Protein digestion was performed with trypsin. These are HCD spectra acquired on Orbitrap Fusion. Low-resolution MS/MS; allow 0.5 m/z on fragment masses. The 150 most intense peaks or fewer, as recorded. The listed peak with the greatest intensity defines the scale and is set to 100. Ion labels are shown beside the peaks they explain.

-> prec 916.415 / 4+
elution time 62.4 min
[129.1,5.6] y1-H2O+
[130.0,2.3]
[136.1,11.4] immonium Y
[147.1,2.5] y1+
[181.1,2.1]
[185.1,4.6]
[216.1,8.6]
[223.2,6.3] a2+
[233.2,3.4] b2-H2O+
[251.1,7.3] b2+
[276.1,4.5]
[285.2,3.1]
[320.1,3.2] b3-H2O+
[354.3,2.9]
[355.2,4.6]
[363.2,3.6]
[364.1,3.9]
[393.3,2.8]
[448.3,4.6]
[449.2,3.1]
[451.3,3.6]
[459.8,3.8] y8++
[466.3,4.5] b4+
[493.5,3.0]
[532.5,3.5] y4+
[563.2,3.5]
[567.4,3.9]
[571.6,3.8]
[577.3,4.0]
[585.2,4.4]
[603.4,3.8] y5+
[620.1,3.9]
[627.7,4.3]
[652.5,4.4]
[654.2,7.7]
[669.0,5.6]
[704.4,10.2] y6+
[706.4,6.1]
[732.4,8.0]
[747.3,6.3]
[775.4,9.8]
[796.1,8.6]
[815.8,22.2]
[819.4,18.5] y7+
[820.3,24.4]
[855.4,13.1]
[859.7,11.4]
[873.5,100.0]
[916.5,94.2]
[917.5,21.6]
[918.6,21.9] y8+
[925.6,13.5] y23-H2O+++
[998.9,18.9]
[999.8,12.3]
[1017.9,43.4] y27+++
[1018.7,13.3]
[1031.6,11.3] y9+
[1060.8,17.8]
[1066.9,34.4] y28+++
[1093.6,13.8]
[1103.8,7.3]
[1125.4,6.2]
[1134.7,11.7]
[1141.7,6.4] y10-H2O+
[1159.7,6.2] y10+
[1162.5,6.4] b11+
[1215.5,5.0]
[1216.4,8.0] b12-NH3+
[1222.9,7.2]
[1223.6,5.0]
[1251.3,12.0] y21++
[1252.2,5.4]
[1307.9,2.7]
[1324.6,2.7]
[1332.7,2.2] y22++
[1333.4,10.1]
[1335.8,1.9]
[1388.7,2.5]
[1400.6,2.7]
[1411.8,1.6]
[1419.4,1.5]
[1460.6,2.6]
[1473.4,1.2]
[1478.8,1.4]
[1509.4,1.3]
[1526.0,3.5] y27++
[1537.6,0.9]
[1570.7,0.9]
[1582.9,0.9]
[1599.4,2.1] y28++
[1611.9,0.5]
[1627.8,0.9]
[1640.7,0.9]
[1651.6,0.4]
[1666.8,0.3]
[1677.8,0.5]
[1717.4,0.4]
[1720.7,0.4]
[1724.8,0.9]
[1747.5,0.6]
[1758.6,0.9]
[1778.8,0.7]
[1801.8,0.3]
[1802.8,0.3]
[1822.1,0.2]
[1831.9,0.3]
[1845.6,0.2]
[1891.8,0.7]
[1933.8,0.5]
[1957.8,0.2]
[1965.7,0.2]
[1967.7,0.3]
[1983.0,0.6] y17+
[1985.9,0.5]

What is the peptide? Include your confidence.
YSSQFGGGSQYAYFHEEDESSFQLVDTARTQK [confident]

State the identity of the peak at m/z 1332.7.
m/z 1332.7 is assigned as y22++, that is, the last 22 residues (YAYFHEEDESSFQLVDTARTQK), charge 2+.

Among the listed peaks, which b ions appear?
b2, b4 and b11.